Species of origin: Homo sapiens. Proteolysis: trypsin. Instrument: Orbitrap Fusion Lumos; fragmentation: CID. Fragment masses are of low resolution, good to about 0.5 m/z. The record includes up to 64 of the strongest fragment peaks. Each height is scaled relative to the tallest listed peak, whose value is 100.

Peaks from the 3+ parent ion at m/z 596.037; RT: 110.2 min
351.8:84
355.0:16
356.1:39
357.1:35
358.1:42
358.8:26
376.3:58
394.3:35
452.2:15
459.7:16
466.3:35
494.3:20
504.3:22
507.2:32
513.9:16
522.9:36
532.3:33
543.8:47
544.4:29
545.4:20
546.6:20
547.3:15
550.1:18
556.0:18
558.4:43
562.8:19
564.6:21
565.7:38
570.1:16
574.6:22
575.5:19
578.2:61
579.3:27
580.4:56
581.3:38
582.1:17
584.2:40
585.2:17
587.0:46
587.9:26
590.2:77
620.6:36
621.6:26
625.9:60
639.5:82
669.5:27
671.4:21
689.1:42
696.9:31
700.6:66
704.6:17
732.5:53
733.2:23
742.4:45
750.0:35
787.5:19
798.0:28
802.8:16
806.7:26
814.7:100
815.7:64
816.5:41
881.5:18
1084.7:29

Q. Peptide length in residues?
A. 13 amino acid residues.

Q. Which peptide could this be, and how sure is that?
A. [TMT6plex]-K[TMT6plex]DAGTIAGLNVLR
Estimated probability: 99%

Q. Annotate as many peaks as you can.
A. b2(2+) 351.8, b5(2+) 466.3, y10(2+) 507.2, b6-H2O(2+) 513.9, b6(2+) 522.9, b7(2+) 558.4, b8(2+) 587.0, precursor-H2O(3+) 590.2, y6 671.4, b10(2+) 700.6, y7 742.4, b11(2+) 750.0, b12(2+) 806.7, y11 1084.7

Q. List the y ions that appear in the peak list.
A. y6, y7, y10 and y11.

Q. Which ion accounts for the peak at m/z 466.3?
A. m/z 466.3 represents b5(2+), namely the first 5 residues (KDAGT), charge 2+.

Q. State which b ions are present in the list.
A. b2, b5, b6, b7, b8, b10, b11 and b12.

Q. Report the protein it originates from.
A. Heat shock cognate 71 kDa protein (HSPA8, P11142), residues 159 to 171.